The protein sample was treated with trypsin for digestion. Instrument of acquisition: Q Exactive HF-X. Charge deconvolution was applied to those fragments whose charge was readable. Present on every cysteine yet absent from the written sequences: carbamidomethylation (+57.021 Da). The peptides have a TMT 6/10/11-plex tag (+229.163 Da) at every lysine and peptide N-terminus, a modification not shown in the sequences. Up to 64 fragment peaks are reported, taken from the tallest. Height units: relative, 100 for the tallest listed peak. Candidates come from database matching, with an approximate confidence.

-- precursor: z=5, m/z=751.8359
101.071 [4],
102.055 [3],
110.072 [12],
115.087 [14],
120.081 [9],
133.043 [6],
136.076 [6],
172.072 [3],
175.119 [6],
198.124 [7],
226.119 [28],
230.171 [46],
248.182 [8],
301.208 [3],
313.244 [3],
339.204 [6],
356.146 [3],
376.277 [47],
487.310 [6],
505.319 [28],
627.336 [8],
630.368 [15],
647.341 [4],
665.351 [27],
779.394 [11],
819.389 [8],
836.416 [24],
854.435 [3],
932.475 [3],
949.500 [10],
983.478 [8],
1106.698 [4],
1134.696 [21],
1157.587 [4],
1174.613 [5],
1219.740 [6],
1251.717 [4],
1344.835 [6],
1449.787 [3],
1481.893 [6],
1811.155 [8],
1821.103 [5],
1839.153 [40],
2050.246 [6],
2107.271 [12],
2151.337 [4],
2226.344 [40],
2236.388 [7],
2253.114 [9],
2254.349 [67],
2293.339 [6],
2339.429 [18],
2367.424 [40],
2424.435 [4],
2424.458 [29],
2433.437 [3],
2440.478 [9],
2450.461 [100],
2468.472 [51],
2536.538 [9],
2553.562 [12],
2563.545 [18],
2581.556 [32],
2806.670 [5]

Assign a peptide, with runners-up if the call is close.
ATLDFKPLHKPNGFITLPQLGNCEK (near certain, 99%)

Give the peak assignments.
mz,ion
2450.461,b16-H2O
2254.349,b14
2468.472,b16
376.277,y1
230.171,cleaved tag
2367.424,b15
1839.153,b10
2226.344,a14
2581.556,b17
505.319,y2
226.119,int PQ
665.351,y3
836.416,y5
1134.696,b6
2563.545,b17-H2O
2339.429,a15
630.368,b4
2553.562,a17
110.072,immonium H
2107.271,b13
779.394,y4
949.500,y6
2440.478,a16
120.081,immonium F
1811.155,a10
819.389,y5-NH3
198.124,int PQ-CO
2050.246,b12
133.043,immonium C(cam)
1344.835,b8
339.204,int LPQ
1481.893,b9
487.310,y2-H2O
1174.613,y8
2806.670,b19
1106.698,a6
1157.587,y8-NH3
647.341,y3-H2O
101.071,immonium Q
102.055,immonium E
172.072,int NG
301.208,b1
932.475,y6-NH3

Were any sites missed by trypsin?
None.

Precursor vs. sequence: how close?
That is an error of +0.4 ppm, since the calculated m/z is 751.8356.